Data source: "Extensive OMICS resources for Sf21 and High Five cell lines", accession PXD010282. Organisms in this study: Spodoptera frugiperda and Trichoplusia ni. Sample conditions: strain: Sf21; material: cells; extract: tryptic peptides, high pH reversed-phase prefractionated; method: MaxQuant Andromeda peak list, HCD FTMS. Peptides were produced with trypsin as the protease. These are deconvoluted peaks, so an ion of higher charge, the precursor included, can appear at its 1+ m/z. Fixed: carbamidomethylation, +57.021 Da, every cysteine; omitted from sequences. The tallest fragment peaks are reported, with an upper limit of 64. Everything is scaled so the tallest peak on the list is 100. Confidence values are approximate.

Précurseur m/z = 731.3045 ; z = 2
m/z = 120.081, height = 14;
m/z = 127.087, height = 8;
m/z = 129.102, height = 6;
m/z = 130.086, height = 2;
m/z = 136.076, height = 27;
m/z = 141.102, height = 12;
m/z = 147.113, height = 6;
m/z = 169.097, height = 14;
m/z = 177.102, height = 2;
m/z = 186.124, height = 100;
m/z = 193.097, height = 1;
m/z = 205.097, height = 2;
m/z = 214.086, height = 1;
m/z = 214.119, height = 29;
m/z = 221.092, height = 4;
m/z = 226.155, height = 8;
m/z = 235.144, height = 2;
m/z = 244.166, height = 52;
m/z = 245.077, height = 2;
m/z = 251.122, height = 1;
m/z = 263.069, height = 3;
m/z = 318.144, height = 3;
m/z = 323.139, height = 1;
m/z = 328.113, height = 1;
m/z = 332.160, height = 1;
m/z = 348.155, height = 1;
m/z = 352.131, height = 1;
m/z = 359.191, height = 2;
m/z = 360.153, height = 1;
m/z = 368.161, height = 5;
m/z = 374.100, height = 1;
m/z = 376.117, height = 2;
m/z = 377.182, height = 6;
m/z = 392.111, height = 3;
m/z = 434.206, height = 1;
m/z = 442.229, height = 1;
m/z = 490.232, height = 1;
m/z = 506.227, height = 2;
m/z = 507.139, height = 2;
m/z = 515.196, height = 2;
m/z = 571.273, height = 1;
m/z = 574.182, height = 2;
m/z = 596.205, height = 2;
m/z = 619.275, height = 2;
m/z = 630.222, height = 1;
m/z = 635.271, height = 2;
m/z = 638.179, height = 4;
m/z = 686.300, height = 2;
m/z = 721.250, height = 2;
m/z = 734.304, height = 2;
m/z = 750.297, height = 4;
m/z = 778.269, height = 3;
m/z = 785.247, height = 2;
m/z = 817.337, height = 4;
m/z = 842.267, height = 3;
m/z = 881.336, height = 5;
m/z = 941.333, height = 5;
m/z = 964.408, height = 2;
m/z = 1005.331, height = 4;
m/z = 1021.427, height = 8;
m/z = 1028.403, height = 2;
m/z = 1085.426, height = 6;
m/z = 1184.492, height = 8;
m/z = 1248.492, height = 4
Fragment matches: 147.11 y1 +K; 244.17 y2 +P; 359.19 y3 +D; 490.23 y4 +M; 619.28 y5 +E; 734.30 y6 +D; 881.34 y7 +M(+15.99); 1028.40 y8 +F; 1085.43 y9 +G; 1248.49 y10 +Y; 214.12 b2 +NV; 377.18 b3 +Y; 434.21 b4 +G; 129.10 y1-H2O; 130.09 y1-NH3; 226.16 y2-H2O; 817.34 y7-CH4SO; 964.41 y8-CH4SO; 1021.43 y9-CH4SO; 1184.49 y10-CH4SO; 360.15 b3-NH3; 186.12 a2; 177.10 internal GF-CO; 193.10 internal YG-CO; 205.10 internal GF; 221.09 internal YG; 245.08 internal DE; 263.07 internal M(+15.99)D; 352.13 internal GFM(+15.99); 368.16 internal YGF; 374.10 internal M(+15.99)DE-H2O; 376.12 internal DEM; 392.11 internal M(+15.99)DE; 515.20 internal YGFM(+15.99); 120.08 F immonium; 136.08 Y immonium
Rank 1: NVYGFM(+15.99)DEMDPK
Conf.: low, 55%
Not ruled out: NVYGFMDEM(+15.99)DPK [low, 40%]
From protein: Reticulocalbin-3 (LOC118263435, A0A2H1WQL7)
Species: Spodoptera frugiperda